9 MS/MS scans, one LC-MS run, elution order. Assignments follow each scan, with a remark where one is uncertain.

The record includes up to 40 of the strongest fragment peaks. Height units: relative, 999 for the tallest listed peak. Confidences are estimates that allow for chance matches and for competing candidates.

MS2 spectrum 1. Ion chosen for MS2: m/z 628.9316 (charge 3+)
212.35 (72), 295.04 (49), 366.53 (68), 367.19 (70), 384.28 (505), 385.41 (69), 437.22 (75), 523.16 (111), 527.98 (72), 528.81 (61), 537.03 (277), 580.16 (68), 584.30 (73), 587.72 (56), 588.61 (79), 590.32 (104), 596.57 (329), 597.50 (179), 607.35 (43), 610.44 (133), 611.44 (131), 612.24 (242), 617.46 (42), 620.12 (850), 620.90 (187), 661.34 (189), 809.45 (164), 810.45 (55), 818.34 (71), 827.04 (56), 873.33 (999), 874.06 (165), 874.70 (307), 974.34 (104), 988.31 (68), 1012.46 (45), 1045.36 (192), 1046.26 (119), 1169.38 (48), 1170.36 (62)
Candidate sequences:
#1 DVENGNPNGDPDAGNM(ox)PR [0.90]
From protein: Type I-C CRISPR-associated protein Cas7/Csd2 (cas7c, A0A5D0WVF5)
Matched peaks:
- 437.22: y8^2+
- 523.16: y10^2+
- 580.16: y11^2+
- 590.32: y5
- 612.24: b6-NH3
- 661.34: y6
- 827.04: y16-H2O^2+
- 873.33: y8
- 988.31: y9
- 1012.46: b10
- 1045.36: y10
- 1046.26: y10 isotope

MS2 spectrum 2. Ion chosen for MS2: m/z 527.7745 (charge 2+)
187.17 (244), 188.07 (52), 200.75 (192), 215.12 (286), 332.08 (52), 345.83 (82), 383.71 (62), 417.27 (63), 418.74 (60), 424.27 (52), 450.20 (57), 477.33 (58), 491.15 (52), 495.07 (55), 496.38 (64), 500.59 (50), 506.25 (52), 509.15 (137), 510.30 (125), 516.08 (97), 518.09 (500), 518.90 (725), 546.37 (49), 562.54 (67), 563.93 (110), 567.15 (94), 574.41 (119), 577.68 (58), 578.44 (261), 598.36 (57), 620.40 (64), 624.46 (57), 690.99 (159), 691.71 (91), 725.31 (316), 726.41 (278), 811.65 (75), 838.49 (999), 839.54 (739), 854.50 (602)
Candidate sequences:
#1 VTYLSSDAAK [0.55]
Matched peaks:
- 200.75: b2
- 345.83: b3-H2O or y7^2+
- 477.33: b4
- 491.15: y5
- 518.90: p-H2O^2+
- 563.93: b5
- 578.44: y6
- 690.99: y7
- 854.50: y8

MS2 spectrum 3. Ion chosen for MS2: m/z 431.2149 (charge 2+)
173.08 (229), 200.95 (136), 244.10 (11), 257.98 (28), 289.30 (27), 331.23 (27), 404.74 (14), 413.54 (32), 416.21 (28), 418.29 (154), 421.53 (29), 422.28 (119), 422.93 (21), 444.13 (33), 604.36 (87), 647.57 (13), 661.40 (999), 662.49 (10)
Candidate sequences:
#1 SLGWENR [0.98]
From protein: Methylenetetrahydrofolate reductase (yitJ, A0A1F2PCV5)
Matched peaks:
- 173.08: a2
- 200.95: b2
- 257.98: b3
- 289.30: y2
- 331.23: y5^2+
- 416.21: a4
- 418.29: y3
- 422.28: p-H2O^2+
- 444.13: b4
- 604.36: y4
- 661.40: y5
- 662.49: y5 isotope

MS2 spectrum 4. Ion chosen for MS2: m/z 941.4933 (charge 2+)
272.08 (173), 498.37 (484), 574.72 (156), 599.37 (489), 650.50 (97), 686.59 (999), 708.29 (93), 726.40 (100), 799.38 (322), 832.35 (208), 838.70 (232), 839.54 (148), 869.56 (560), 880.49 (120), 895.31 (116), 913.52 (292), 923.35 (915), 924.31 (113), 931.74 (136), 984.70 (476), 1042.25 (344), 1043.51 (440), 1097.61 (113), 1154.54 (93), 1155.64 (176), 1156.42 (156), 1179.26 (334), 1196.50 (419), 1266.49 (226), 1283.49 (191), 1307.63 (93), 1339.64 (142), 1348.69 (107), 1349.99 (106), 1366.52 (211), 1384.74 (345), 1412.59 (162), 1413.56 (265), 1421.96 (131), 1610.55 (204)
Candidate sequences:
#1 GC(cam)HLGTVLGGQILDSQPK at M+2 [0.70]
Matched peaks:
- 832.35: y16^2+
- 838.70: b8
- 839.54: b8 isotope
- 895.31: b9
- 931.74: p-H2O^2+
- 1042.25: y10
- 1155.64: y11
- 1412.59: y14
- 1421.96: b14

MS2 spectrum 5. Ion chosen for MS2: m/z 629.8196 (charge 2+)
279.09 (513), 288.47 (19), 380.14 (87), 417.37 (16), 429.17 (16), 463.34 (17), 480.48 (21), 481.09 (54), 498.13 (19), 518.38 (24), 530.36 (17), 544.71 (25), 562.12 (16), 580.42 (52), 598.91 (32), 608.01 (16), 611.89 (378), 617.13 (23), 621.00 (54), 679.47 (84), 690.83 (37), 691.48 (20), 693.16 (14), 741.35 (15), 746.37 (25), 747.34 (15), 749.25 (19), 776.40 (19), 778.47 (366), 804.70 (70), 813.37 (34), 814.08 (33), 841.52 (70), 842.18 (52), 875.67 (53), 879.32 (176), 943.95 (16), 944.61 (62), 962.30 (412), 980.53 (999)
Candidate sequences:
#1 AHELDLVTTPY [0.99]
From protein: Phosphoenolpyruvate hydrolase family protein (ACWI_08350, A0A1F2PK07)
Matched peaks:
- 279.09: y2
- 380.14: y3
- 481.09: y4
- 580.42: y5
- 621.00: p-H2O^2+
- 679.47: b6
- 778.47: b7
- 879.32: b8
- 980.53: b9

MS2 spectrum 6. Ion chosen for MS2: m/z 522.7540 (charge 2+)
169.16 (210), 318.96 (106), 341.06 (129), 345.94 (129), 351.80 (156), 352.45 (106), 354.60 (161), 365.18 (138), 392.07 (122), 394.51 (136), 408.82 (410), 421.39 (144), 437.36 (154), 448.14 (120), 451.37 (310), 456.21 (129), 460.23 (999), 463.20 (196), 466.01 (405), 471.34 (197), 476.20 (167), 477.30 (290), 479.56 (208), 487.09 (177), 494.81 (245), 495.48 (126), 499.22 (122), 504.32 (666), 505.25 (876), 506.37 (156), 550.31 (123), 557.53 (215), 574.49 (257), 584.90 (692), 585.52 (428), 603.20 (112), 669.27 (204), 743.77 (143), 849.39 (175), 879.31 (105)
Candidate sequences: none found

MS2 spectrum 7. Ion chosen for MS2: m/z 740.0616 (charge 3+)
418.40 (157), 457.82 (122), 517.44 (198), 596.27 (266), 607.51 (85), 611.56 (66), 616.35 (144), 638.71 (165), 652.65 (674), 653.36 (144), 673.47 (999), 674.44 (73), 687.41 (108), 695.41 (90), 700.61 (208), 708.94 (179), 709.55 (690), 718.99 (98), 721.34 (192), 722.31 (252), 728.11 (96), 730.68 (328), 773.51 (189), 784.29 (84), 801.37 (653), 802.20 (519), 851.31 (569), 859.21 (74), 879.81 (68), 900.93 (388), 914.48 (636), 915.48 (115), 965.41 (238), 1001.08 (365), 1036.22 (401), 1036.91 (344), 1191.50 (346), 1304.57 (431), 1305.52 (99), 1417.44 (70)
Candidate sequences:
#1 AIGAFNINNM(ox)EIIQGVVEAAK [0.99]
From protein: Fructose-bisphosphate aldolase (fba, A0A136WE92)
Matched peaks:
- 457.82: y9^2+
- 517.44: y5
- 596.27: b11^2+
- 616.35: y6
- 652.65: y12^2+ or b12^2+
- 673.47: y7
- 674.44: y7 isotope
- 687.41: b7
- 709.55: y13^2+ or b13^2+
- 773.51: b14^2+
- 784.29: b8-NH3 or y8-NH3
- 801.37: y8 or b8
- 851.31: b16^2+
- 879.81: y16^2+
- 900.93: b17^2+
- 914.48: y9
- 965.41: b18^2+
- 1001.08: b19^2+
- 1036.22: b20^2+
- 1191.50: b11
- 1304.57: b12
- 1305.52: b12 isotope

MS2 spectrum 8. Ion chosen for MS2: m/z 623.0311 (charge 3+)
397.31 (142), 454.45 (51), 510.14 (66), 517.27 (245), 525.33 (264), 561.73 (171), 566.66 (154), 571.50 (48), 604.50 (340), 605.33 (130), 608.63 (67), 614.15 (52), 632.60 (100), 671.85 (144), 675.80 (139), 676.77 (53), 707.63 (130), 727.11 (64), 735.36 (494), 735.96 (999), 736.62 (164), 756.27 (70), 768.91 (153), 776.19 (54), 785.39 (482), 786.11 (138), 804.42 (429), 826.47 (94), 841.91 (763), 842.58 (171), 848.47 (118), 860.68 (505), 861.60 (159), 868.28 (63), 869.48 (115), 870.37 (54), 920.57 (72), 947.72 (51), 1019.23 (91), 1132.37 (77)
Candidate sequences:
#1 AIIVGAPAGIGVLMSDAALK [0.99]
From protein: Propanediol utilization microcompartment protein PduB (pduB, A0A1F2PF52)
Matched peaks:
- 397.31: b4
- 454.45: b5
- 517.27: y5
- 525.33: b6
- 566.66: b13^2+
- 604.50: y6
- 605.33: y6 isotope
- 632.60: b14^2+
- 671.85: y14^2+
- 675.80: b15^2+
- 707.63: y15^2+
- 727.11: y16-H2O^2+
- 735.36: y7
- 735.96: y16^2+
- 768.91: b17^2+
- 785.39: y17^2+
- 804.42: b18^2+
- 841.91: y18^2+
- 848.47: y8
- 860.68: b19^2+
- 920.57: b11
- 947.72: y9

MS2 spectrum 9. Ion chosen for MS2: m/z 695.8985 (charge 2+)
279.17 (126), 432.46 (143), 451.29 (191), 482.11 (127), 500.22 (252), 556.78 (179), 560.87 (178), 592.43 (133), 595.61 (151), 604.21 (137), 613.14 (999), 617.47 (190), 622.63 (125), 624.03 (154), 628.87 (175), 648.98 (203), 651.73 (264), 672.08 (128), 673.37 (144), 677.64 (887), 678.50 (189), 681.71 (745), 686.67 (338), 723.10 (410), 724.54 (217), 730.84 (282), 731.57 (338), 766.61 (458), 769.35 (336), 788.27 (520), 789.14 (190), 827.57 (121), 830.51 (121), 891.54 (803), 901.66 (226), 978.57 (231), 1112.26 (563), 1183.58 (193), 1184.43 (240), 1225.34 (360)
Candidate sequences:
#1 IVSLSPATTEILF [0.99]
Matched peaks:
- 279.17: y2
- 482.11: b5-H2O
- 500.22: b5
- 604.21: y5-H2O
- 686.67: p-H2O^2+
- 723.10: y6
- 769.35: b8
- 891.54: y8
- 978.57: y9

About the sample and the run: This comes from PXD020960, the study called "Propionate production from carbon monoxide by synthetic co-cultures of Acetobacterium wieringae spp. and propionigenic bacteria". The study covers Acetobacterium wieringae and Anaerotignum neopropionicum DSM 3847. Recorded for this sample: strain: Acetobacterium wieringae strain JM + Anaerotignum neopropionicum DSM 3847; material: cell pellet; treatment: carbon monoxide with 20 mM acetate; medium: basal medium with 1 mM formate, 0.1 g/L yeast extract, 20 mM acetate, CO/N2/CO2 (50:30:20) headspace; time: day 15; extract: SDS lysate, in-gel trypsin digest; fraction: gel slice 3. Protease for the digest: trypsin. These are CID spectra acquired on LTQ Orbitrap. Fragment masses are of low resolution, good to about 0.5 m/z.